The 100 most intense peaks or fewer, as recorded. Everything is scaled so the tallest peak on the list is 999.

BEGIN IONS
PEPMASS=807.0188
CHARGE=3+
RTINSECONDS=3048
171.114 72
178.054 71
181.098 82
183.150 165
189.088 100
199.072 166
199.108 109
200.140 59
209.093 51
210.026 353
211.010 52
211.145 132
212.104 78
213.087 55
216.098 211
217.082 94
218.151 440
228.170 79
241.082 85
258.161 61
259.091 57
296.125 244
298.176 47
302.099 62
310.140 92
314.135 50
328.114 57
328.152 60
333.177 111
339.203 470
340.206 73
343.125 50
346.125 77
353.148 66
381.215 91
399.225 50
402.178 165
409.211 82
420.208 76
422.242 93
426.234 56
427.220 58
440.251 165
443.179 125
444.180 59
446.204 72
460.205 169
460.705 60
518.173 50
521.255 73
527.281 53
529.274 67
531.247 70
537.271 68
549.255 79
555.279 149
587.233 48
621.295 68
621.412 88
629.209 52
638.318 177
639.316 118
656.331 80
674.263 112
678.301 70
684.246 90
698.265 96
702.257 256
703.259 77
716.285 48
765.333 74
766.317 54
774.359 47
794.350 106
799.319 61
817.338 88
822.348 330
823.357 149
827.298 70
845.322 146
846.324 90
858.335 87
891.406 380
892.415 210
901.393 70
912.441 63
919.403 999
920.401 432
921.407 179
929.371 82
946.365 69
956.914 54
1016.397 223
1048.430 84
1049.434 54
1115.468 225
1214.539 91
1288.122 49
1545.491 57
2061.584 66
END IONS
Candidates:
#1 ESPLQTPTEDGSEEPGSET(fo)SDAK (strong)
PTMs: formylation on T19 | Error: +6.3 ppm | Explained intensity: 53% | Cleavages seen: 14 of 22 | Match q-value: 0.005 | Measured neutral mass: 2418.035 Da | Stretches of unproven order: E1-S2, P7-E13, A22-K23
Labelled peaks: 189.088 is a2 | 199.072 is b2-H2O | 200.140 is y2-H2O | 217.082 is b2 | 218.151 is y2 | 296.125 is b3-H2O | 298.176 is int SPL | 302.099 is int EDG | 310.140 is int PTE-H2O | 314.135 is b3 | 328.114 is int TED-H2O | 328.152 is int PTE | 333.177 is y3 | 339.203 is int PLQ | 340.206 is int PLQ isotope | 346.125 is int TED | 399.225 is a4 | 409.211 is b4-H2O | 420.208 is y4 | 426.234 is int SPLQ | 427.220 is b4 | 440.251 is int PLQT | 443.179 is int PTED | 444.180 is int PTED isotope | 460.205 is y9 2+ | 460.705 is y9 2+ isotope | 527.281 is a5 | 531.247 is y5-H2O | 537.271 is b5-H2O | 549.255 is y5 | 555.279 is b5 | 587.233 is int PTEDGS | 638.318 is b6-H2O | 639.316 is b6-H2O isotope | 656.331 is b6 | 678.301 is y6 | 765.333 is y7 | 822.348 is y8 | 823.357 is y8 isotope | 901.393 is y9-H2O | 919.403 is y9 | 920.401 is y9 isotope | 921.407 is y9 2nd isotope | 1048.430 is y10 | 1049.434 is y10 isotope

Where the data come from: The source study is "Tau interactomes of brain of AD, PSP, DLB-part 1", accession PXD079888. Taxonomy: Homo sapiens. Misfolded tau aggregates were immunoprecipitated from postmortem brain of patients with Alzheimer's disease, progressive supranuclear palsy and dementia with Lewy bodies to compare disease-specific tau interactomes. PBS-soluble and sarkosyl-soluble brain fractions were pulled down with the misfolded-tau antibody T18 and quantified by label-free LC-MS/MS, with each sample injected twice. Recorded for this sample: material: postmortem brain; clinical group: dementia with Lewy bodies; treatment: pull-down with T18 anti-misfolded tau antibody. Digestion protease: trypsin. Which instrument and fragmentation? Q Exactive and HCD.